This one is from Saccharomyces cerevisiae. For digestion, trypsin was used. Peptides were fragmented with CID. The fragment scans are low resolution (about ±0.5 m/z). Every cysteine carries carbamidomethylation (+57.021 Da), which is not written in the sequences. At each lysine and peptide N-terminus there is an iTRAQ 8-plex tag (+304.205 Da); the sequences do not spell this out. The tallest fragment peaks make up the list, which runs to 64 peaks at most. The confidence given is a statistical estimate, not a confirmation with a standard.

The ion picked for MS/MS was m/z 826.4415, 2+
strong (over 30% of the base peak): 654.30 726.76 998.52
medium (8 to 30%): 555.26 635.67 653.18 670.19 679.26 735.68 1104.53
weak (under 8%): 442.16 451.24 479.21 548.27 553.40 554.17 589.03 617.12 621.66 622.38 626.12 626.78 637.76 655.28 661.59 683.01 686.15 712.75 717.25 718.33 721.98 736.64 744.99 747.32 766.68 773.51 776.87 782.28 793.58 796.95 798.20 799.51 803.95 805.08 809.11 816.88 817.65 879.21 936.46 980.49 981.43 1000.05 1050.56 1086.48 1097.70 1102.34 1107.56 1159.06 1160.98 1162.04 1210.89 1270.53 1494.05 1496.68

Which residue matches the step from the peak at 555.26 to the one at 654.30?
Difference 99.04, in line with valine (V) (residue mass 99.07).

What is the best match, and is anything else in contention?
1. HLVPQGNGYSLY (almost certain, 99%)

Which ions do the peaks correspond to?
654.30: b3, 998.52: y9, 726.76: b11-H2O²⁺, 735.68: b11²⁺, 679.26: b10²⁺, 635.67: b9²⁺, 555.26: b2, 1050.56: b7, 981.43: y9-NH3, 1107.56: b8, 980.49: y9-H2O, 1270.53: b9, 655.28: b3 iso1, 442.16: b1, 936.46: b6

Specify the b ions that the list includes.
b1, b2, b3, b6, b7, b8, b9, b10 and b11.

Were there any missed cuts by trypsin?
None present.